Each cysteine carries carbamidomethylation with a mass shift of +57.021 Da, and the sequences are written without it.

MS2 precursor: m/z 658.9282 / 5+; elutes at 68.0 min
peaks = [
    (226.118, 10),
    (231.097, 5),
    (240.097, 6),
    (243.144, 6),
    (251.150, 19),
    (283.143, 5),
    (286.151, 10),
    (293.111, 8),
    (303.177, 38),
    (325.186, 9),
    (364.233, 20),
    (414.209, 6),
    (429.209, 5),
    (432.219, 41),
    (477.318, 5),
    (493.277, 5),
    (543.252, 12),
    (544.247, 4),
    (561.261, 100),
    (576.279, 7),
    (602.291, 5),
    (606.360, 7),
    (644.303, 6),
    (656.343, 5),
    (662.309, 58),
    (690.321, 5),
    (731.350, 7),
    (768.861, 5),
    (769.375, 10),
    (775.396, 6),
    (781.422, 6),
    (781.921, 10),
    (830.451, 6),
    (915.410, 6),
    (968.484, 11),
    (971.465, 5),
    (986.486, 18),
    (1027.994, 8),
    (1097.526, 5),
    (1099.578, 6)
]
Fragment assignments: 303.177 is y2, 432.219 is y3, 561.261 is y4, 662.309 is y5, 775.396 is y6, 986.486 is y8, 1099.578 is y9, 429.209 is b4, 576.279 is b5, 690.321 is b6, 602.291 is b10^2, 768.861 is b13^2, 1027.994 is b17^2, 731.350 is b18^3, 286.151 is y2-NH3, 414.209 is y3-H2O, 543.252 is y4-H2O, 644.303 is y5-H2O, 968.484 is y8-H2O, 231.097 is TE internal, 243.144 is NK internal, 251.150 is LH internal, 293.111 is YE internal, 325.186 is LPN internal, 364.233 is ILH internal, 477.318 is ILHL internal, 493.277 is EILH internal
Likeliest peptide: ADNKFNKEQQN(+0.98)AFYEILHLPNLTEEQR
Posterior probability: 0.85
Competing matches: -
PTMs: deamidation on N11 | Backbone bonds with an ion: 13 of 26 | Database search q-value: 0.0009

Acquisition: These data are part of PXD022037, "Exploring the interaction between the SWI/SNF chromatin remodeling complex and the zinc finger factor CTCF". Biological source: Homo sapiens. Affinity purification mass spectrometry of CTCF immunoprecipitates from a Wilms tumour cell line overexpressing CTCF, to map co-associated SWI/SNF chromatin remodeling complex subunits. Lysates were treated with or without Benzonase to remove DNA/RNA-mediated associations, and an IgG immunoprecipitation served as negative control. Experimental condition: strain: WiT49; material: cell lysate immunoprecipitate; genotype: CTCF overexpression; treatment: anti-CTCF immunoprecipitation; lysate pretreatment: Benzonase. Proteolysis was carried out with trypsin. Which instrument and fragmentation? Q Exactive HF and HCD.